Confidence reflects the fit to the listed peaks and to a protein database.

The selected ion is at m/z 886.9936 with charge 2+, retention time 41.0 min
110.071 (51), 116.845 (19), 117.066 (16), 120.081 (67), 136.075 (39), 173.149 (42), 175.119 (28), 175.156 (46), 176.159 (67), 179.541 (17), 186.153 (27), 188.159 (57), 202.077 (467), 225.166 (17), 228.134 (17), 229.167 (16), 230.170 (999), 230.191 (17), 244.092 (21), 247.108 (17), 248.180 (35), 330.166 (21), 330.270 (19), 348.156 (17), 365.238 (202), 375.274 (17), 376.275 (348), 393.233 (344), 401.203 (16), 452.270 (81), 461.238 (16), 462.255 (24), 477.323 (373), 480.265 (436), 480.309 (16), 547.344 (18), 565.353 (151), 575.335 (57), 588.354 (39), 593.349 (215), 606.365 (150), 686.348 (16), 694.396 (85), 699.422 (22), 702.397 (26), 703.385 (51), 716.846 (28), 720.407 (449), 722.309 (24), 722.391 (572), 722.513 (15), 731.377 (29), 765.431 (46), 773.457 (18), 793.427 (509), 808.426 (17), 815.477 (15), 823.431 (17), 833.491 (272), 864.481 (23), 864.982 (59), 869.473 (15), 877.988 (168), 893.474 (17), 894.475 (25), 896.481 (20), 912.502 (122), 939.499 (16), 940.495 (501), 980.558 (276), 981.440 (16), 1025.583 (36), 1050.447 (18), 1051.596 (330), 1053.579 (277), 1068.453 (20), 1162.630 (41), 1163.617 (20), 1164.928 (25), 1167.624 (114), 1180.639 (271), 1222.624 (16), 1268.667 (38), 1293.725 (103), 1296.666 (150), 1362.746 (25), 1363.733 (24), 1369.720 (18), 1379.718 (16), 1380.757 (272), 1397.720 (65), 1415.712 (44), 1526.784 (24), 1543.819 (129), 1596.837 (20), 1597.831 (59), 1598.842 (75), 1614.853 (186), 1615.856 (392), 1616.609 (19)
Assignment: (+229.16)-YSIEAFINETK(+229.16) (99%)
Mods: a TMT 6/10/11-plex tag on the N-terminus and a TMT 6/10/11-plex tag on K11
Chemical formula: C76[13C]8H131N15[15N]2O24
Calculated monoisotopic mass: 1771.9762 Da
Precursor mass error: -2.0 ppm
Share of listed intensity explained: 78%
Bond coverage: 10 of 10
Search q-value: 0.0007
Observed mass: 1771.973 Da
Residues the ladder does not order: none
Peak assignments:
120.081  immonium F
136.075  immonium Y
228.134  int. IN
230.170  intact tag
244.092  int. NE
330.166  int. SIE
348.156  int. EAF
365.238  a1
376.275  y1
393.233  b1
401.203  int. SIEA
452.270  a2
461.238  int. IEAF
462.255  b2-H2O
477.323  y2
480.265  b2
565.353  a3
575.335  b3-H2O
588.354  y3-H2O
593.349  b3
606.365  y3
694.396  a4
702.397  y4-H2O
703.385  y4-NH3
720.407  y4
722.391  b4
765.431  a5
793.427  b5
815.477  y5-H2O
833.491  y5
877.988  parent-H2O²⁺
912.502  a6
940.495  b6
980.558  y6
1025.583  a7
1051.596  y7
1053.579  b7
1162.630  y8-H2O
1163.617  y8-NH3
1167.624  b8
1180.639  y8
1268.667  a9
1293.725  y9
1296.666  b9
1362.746  y10-H2O
1363.733  y10-NH3
1369.720  a10
1380.757  y10
1397.720  b10

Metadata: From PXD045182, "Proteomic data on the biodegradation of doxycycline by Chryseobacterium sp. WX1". Species of origin: Chryseobacterium sp. P567. Conditions of this sample: strain: WX1; material: cells; time: 24 h; medium: doxycycline degradation medium. Proteins were proteolysed with trypsin. For these measurements the instrument was Orbitrap Exploris 480 and fragmentation was done by HCD.